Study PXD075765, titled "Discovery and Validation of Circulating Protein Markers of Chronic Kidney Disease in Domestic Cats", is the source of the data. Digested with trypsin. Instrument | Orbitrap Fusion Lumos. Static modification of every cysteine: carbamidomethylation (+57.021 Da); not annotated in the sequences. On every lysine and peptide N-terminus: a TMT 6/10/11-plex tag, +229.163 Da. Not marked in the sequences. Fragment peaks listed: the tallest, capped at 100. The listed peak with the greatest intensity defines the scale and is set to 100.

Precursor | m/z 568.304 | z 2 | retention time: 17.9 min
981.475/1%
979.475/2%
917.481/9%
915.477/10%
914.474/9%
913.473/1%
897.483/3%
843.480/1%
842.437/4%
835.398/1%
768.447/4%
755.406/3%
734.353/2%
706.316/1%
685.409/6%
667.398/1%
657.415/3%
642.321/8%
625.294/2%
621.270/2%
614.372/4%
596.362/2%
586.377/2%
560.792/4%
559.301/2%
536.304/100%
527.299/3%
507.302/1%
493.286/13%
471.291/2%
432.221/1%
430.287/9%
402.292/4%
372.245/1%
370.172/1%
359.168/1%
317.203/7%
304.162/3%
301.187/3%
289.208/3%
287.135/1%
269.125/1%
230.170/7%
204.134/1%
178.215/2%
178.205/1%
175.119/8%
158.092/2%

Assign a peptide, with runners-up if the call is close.
SLPSAM[+15.9949]ER
Estimated confidence: very high

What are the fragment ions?
158.092 is y1-NH3 | 175.119 is y1 | 230.170 is tag ion | 287.135 is y2-NH3 | 289.208 is a1 | 304.162 is y2 | 317.203 is b1 | 402.292 is a2 | 430.287 is b2 | 536.304 is p-CH4SO^2+ | 559.301 is p-H2O^2+ | 586.377 is a4 | 596.362 is b4-H2O | 614.372 is b4 | 642.321 is y6-CH4SO | 657.415 is a5 | 667.398 is b5-H2O | 685.409 is b5 | 706.316 is y6 | 755.406 is y7-CH4SO | 768.447 is b6-CH4SO | 897.483 is b7-CH4SO

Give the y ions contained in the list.
y1, y2 and y6.